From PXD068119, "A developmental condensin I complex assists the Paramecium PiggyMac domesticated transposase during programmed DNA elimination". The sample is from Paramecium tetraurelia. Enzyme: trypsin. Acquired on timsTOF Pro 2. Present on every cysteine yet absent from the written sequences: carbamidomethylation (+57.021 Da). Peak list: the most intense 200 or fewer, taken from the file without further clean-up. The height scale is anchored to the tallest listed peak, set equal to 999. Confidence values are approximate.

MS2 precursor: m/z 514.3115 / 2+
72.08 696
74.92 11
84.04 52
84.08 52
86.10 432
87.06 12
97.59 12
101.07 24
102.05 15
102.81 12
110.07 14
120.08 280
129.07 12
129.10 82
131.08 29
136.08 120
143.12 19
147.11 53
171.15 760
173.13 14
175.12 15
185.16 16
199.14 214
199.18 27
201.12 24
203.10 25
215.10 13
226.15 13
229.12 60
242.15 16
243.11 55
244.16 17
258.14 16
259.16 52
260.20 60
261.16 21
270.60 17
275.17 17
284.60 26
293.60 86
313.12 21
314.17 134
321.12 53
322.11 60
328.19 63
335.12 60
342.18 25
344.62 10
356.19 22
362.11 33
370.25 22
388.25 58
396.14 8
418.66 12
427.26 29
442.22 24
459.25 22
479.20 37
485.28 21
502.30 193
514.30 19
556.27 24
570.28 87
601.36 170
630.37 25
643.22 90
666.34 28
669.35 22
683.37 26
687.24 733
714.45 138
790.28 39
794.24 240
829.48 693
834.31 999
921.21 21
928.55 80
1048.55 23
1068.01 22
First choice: VVDLVNQLK (99%)
Mods: none
Chemical formula: C46H82N12O14
Calculated monoisotopic mass: 1026.6073 Da
Share of listed intensity explained: 53%
Protein: SUMO-activating enzyme subunit (UBA2, Q2Q4H0)
Location: 382-390
Observed mass: 1026.608 Da
Residues the ladder does not order: none
Identified fragments: 147.11 y1, 260.20 y2, 388.25 y3, 502.30 y4, 601.36 y5, 714.45 y6, 829.48 y7, 928.55 y8, 199.14 b2, 314.17 b3, 427.26 b4, 129.10 y1-H2O, 171.15 a2, 201.12 int. DL-CO, 215.10 int. VD, 229.12 int. DL, 242.15 int. QL, 243.11 int. NQ, 328.19 int. VDL, 342.18 int. VNQ, 442.22 int. DLVN, 72.08 immonium V, 84.04 immonium Q-NH3, 84.08 immonium K-NH3, 86.10 immonium L/I, 87.06 immonium N, 101.07 immonium Q